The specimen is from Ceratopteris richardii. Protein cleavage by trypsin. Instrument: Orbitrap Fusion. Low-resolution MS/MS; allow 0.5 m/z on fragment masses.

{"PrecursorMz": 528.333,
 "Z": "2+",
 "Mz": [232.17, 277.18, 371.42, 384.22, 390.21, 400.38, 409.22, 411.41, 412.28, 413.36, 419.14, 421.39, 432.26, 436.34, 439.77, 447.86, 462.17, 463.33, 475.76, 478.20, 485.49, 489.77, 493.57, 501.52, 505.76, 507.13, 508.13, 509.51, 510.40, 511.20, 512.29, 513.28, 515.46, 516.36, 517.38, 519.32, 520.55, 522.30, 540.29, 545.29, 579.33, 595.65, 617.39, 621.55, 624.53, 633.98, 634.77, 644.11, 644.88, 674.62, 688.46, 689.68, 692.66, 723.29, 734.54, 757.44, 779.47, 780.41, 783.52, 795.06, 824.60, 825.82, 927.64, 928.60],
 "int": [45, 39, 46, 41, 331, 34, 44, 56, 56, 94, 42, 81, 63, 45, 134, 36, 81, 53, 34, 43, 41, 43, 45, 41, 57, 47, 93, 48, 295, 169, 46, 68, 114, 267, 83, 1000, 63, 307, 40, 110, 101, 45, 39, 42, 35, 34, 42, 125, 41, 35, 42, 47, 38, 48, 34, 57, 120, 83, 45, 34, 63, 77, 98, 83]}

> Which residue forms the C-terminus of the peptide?
Arginine, written R.

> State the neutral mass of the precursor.
Mass (neutral) 1054.651 Da, computed as (m/z − 1.00728) × 2.

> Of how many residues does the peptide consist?
The peptide is 10 residues long.

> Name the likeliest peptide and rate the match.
{"KGIIVLAEGR": "99%"}

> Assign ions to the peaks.
232.17 -> y2+, 432.26 -> y4+, 545.29 -> y5+, 757.44 -> y7+, 927.64 -> y9+, 412.28 -> b4+, 624.53 -> b6+, 824.60 -> b8+, 384.22 -> a4+, 519.32 -> prec-H2O++

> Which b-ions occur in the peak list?
b4, b6 and b8.

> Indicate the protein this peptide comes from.
Adenosylhomocysteinase (KP509_26G038900, A0A8T2RL78), residues 385 to 394.

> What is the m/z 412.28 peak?
At m/z 412.28 the ion is b4+, which denotes the first 4 residues (KGII), charge 1+.

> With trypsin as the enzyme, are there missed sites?
Cleavage did not occur after K1; the total is 1.